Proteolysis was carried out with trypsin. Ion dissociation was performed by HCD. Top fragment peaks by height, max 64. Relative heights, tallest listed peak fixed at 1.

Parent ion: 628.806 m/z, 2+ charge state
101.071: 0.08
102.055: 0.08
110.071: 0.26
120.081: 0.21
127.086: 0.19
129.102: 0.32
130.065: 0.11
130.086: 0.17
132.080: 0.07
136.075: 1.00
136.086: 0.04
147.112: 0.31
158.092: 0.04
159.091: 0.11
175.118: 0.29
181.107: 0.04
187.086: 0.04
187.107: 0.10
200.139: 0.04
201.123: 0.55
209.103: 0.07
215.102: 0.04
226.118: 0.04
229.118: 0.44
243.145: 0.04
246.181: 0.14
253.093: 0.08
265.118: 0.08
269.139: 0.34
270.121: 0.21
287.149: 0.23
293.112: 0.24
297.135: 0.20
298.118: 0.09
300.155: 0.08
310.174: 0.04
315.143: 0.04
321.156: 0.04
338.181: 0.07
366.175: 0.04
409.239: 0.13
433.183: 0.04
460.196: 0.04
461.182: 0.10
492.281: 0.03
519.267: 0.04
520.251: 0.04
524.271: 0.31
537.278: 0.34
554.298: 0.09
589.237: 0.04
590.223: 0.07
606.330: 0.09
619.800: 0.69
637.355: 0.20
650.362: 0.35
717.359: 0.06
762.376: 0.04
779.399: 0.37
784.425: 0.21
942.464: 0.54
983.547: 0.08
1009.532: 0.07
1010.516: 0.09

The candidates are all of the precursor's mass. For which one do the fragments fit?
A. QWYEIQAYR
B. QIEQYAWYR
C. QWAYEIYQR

A
Ion types: b and y; matched: 8 for A, 3 for B and 3 for C.

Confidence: near certain, 99%
What each peak is: 101.071 = a(1); 102.055 = immonium E; 136.075 = immonium Y; 158.092 = y(1)-NH3; 159.091 = immonium W; 175.118 = y(1); 265.118 = internal YE-CO; 269.139 = y(4)++; 287.149 = a(2); 293.112 = internal YE; 297.135 = b(2)-H2O; 298.118 = b(2)-NH3; 315.143 = b(2); 321.156 = y(2)-NH3; 338.181 = y(2); 460.196 = b(3)-H2O; 461.182 = b(3)-NH3; 519.267 = y(4)-H2O; 520.251 = y(4)-NH3; 537.278 = y(4); 589.237 = b(4)-H2O; 590.223 = b(4)-NH3; 619.800 = precursor-H2O++; 650.362 = y(5); 762.376 = y(6)-NH3; 779.399 = y(6); 942.464 = y(7)